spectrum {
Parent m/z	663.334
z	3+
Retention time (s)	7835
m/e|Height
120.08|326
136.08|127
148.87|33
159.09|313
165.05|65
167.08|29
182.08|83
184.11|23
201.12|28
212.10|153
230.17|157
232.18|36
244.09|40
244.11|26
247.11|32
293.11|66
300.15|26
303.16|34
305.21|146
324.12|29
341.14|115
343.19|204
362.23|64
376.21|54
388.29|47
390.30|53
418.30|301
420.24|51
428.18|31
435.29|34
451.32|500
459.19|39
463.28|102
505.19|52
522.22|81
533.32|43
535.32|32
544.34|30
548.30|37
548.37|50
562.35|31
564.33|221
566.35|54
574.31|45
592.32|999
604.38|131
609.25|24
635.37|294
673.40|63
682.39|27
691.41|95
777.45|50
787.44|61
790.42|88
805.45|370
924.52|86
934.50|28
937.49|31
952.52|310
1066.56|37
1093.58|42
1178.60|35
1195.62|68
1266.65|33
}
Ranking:
1. (+304.21)-LWSNFWGALSPNEY, 0.99
Formula: C89[13C]7H131N19[15N]2O25
Calculated mass: 1986.9801 Da
Cleavages seen: 10 of 13
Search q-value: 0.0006
Protein: Multifunctional procollagen lysine hydroxylase and glycosyltransferase LH3 (Plod3, Q9R0E1)
Position in protein: 427-440
Specificity: one end was not made by the enzyme
Fragment matches:
120.08 imm. F
136.08 imm. Y
159.09 imm. W
182.08 y1
293.11 y2-H2O
305.21 cleaved tag
341.14 int PNE
390.30 a1
418.30 b1
428.18 int SPNE
505.19 y4-NH3
522.22 y4
604.38 b2
609.25 y5
673.40 b3-H2O
691.41 b3
777.45 a4
787.44 b4-H2O
805.45 b4
924.52 a5
952.52 b5
1178.60 b7-NH3
1195.62 b7
1266.65 b8

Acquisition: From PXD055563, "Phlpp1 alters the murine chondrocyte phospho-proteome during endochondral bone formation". Sample: Mus musculus. Digestion protease: trypsin. Instrument used: Orbitrap Fusion Lumos.